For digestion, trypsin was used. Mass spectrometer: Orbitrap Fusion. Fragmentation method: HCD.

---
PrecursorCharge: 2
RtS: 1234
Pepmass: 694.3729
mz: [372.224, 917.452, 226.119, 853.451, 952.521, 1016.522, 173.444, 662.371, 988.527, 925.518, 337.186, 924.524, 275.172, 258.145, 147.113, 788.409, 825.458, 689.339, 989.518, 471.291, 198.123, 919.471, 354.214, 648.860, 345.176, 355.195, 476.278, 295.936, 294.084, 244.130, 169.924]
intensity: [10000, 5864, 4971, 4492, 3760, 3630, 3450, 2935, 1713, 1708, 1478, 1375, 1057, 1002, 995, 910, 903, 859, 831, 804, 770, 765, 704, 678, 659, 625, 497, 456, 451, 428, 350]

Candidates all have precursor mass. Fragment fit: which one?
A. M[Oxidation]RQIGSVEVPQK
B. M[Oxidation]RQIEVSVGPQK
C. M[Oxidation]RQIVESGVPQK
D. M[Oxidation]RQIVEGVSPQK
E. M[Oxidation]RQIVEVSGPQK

Answer: A (M[Oxidation]RQIGSVEVPQK). How many b and y ions match? 9 for A, 4 for B, 6 for C, 4 for D and 4 for E.

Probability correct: 0.99
Marked peaks:
147.113,y1
275.172,y2
372.224,y3
471.291,y4
689.339,b6
345.176,b6++
788.409,b7
917.452,b8
1016.522,b9
258.145,y2-NH3
354.214,y3-H2O
355.195,y3-NH3
853.451,b8-CH4SO
952.521,b9-CH4SO
988.527,a9
662.371,p-CH4SO++
198.123,internal-PQ-CO
226.119,internal-PQ
244.130,internal-GSV